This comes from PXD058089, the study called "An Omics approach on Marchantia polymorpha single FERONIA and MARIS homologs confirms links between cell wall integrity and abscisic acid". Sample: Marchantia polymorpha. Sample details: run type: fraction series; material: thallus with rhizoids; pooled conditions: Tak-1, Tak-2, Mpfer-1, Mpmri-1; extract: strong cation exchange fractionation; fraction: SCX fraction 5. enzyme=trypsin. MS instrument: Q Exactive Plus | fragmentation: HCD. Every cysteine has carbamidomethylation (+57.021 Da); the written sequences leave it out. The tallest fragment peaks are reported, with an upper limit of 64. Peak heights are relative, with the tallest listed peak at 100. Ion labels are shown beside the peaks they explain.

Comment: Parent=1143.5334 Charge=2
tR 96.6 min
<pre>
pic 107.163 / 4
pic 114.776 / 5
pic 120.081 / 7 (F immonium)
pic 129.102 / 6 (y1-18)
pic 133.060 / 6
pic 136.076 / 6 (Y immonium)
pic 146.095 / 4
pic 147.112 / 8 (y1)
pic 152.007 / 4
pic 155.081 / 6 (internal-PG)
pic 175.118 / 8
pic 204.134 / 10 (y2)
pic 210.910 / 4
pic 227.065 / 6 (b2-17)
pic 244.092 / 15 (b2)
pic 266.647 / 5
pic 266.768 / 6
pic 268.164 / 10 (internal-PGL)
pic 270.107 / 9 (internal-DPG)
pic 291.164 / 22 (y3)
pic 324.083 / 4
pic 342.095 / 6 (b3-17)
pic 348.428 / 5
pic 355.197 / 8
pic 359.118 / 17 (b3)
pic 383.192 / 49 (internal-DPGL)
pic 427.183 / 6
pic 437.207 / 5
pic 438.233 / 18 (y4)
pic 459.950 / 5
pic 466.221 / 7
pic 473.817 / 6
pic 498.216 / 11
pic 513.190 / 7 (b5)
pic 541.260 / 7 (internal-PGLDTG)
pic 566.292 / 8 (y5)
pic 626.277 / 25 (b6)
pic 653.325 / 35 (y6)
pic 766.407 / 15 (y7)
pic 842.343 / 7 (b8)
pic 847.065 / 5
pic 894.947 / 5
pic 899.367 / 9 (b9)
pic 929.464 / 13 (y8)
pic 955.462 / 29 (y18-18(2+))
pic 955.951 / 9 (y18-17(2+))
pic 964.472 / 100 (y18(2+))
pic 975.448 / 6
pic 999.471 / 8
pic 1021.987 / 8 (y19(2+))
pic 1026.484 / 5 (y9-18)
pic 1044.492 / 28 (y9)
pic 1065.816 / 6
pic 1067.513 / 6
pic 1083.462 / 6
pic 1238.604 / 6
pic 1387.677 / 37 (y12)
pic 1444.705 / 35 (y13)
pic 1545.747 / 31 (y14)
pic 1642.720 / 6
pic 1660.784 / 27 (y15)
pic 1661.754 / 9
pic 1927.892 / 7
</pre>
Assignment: DQDPGLDTGPFVDYLSQFSGK [0.99]
Matched intensity: 78% | Observed mass: 2285.052 Da | Order not shown by the fragments: D1-Q2, P4-G5, P10-V12